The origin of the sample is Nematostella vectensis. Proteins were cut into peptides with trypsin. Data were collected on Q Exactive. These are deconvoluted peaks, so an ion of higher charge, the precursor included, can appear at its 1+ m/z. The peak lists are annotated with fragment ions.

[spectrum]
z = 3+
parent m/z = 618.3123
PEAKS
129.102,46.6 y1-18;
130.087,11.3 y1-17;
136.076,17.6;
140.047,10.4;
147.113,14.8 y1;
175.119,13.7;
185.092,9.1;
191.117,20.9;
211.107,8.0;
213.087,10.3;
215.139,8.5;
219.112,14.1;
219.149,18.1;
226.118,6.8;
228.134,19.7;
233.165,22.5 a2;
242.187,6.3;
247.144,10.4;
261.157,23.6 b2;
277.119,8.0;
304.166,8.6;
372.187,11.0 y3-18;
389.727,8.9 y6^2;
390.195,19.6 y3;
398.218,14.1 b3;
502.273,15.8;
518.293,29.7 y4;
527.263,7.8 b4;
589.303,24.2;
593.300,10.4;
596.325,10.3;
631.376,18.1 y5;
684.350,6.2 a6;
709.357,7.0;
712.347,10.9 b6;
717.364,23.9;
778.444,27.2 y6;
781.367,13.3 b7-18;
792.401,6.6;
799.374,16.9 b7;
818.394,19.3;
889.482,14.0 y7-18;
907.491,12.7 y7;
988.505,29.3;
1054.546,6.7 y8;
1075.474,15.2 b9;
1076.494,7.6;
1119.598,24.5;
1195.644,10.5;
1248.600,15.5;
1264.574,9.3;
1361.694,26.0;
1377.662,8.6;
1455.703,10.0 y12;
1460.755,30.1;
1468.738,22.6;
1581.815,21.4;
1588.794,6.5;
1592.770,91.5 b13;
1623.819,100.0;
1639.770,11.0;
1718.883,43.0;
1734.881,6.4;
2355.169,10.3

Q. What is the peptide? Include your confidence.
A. FLHENASFEFLKENK [high]

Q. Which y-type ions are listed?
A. y1, y3, y4, y5, y6, y7, y8 and y12.

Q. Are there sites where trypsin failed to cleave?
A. 1, namely after K12.

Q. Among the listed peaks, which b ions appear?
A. b2, b3, b4, b6, b7, b9 and b13.

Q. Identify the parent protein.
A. peptidylprolyl isomerase (NEMVEDRAFT_v1g129106, A7SRS8), residues 27 to 41.